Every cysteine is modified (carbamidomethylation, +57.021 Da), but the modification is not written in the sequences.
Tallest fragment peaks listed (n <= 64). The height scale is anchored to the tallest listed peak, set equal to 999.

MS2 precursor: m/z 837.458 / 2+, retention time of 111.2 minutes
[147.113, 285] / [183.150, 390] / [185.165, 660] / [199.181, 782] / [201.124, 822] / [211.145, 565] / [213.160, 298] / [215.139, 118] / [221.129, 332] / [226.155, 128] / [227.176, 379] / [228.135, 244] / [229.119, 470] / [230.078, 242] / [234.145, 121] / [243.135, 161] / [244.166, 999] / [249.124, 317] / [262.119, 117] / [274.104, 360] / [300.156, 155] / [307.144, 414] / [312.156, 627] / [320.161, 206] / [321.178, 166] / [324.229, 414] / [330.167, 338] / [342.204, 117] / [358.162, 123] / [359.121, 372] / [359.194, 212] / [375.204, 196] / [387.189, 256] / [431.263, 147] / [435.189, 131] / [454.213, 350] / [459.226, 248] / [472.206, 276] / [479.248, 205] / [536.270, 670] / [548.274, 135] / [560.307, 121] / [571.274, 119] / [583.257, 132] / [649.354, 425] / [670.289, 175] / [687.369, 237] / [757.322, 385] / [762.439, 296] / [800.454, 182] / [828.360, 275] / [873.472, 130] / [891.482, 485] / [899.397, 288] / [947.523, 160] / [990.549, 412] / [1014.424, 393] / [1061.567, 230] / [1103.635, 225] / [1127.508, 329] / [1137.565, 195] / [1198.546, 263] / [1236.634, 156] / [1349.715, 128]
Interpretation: LVNDELVELLGGTSSK (0.90)
Modifications: none; Explained intensity: 29%; Protein match: Signal recognition particle protein (ffh, D5RDD1); Location: 77-92; Observed mass: 1672.901 Da
Annotated peaks: y1 (147.11), a2 (185.17), b2 (213.16), int(LGG) (228.14), y2 (234.15), y3 (321.18), int(ELV) (342.20), int(DEL) (358.16), int(NDE) (359.12), int(NDEL) (472.21), y5 (479.25), y6 (536.27), b5 (571.27), y7 (649.35), y8 (762.44), y9-H2O (873.47), y9 (891.48), y10 (990.55), y11 (1103.64)

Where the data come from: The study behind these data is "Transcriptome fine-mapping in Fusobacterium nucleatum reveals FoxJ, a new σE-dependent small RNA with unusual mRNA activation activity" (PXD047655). The sample material stems from Fusobacterium nucleatum subsp. nucleatum ATCC 23726. Conditions of this sample: strain: ATCC 23726; material: cells; genome: NZ_CP028109.1. Digestion of the proteins employed trypsin. Instrument used: Orbitrap Fusion. Fragmentation used: HCD.